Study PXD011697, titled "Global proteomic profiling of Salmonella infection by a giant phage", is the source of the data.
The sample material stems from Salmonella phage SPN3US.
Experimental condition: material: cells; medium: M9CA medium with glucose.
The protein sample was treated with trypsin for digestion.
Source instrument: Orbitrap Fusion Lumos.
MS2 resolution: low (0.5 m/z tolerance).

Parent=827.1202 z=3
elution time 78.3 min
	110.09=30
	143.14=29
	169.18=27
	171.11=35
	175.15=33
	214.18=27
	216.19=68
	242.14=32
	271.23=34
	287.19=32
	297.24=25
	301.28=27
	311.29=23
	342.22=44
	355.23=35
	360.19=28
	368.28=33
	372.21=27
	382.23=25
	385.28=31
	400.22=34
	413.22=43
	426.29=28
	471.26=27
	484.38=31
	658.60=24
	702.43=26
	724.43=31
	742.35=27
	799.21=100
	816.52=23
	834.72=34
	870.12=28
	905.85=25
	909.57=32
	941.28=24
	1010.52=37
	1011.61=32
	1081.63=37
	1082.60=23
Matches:
#1 SGALAAGAAAAAPAFSLATGGAPRPQVK 90%
PTMs: none
Mass error: +1.8 ppm
Explained intensity: 44%
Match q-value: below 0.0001
Ions assigned:
	110.09=30 unknown
	143.14=29 unknown
	169.18=27 unknown
	171.11=35 unknown
	175.15=33 unknown
	214.18=27 unknown
	216.19=68 b(3)+
	242.14=32 unknown
	271.23=34 unknown
	287.19=32 unknown
	297.24=25 unknown
	301.28=27 a(4)+
	311.29=23 unknown
	342.22=44 unknown
	355.23=35 unknown
	360.19=28 unknown
	368.28=33 unknown
	372.21=27 a(5)+
	382.23=25 b(5)-H2O+
	385.28=31 unknown
	400.22=34 b(5)+
	413.22=43 unknown
	426.29=28 unknown
	471.26=27 y(4)+ or b(6)+
	484.38=31 unknown
	658.60=24 unknown
	702.43=26 unknown
	724.43=31 y(6)+
	742.35=27 unknown
	799.21=100 y(16)++
	816.52=23 unknown
	834.72=34 y(17)++
	870.12=28 y(18)++
	905.85=25 y(19)++
	909.57=32 y(9)+
	941.28=24 y(20)++
	1010.52=37 y(10)+
	1011.61=32 unknown
	1081.63=37 y(11)+
	1082.60=23 y(11)+ 13C